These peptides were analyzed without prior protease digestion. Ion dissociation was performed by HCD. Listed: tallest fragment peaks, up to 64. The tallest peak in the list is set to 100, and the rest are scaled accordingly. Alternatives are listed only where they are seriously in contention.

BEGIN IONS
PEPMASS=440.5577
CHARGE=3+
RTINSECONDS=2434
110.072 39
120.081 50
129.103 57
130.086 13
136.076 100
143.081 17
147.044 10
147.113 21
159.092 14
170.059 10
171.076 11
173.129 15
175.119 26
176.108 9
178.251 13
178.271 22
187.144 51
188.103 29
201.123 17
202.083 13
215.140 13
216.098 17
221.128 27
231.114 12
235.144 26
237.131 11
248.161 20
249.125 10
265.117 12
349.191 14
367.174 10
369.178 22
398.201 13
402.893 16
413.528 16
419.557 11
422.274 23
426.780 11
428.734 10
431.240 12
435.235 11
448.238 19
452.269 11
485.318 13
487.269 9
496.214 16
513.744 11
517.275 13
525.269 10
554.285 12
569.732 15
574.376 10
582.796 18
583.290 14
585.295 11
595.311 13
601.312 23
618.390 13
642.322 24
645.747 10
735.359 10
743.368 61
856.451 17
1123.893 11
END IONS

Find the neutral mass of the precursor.
With 1.00728 as the proton mass, (m/z − 1.00728) × 3 = 1318.651 Da.

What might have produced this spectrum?
NTFTITGHAETK
Match probability: 0.99

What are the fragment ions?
{"147.113": "y1 +K", "248.161": "y2 +T", "448.238": "y4 +AE", "585.295": "y5 +H", "642.322": "y6 +G", "743.368": "y7 +T", "856.451": "y8 +I", "428.734": "y8++", "216.098": "b2 +NT", "735.359": "b7", "129.103": "y1-H2O", "130.086": "y1-NH3", "188.103": "a2", "367.174": "internal TGHA", "110.072": "imm(H)", "120.081": "imm(F)"}

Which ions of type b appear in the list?
b2 and b7.

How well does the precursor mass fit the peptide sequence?
Calc. m/z 440.5579, error -0.3 ppm.

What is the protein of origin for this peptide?
Transcription factor BTF3 (BTF3, P20290), residues 130 to 141.

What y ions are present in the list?
y1, y2, y4, y5, y6, y7 and y8.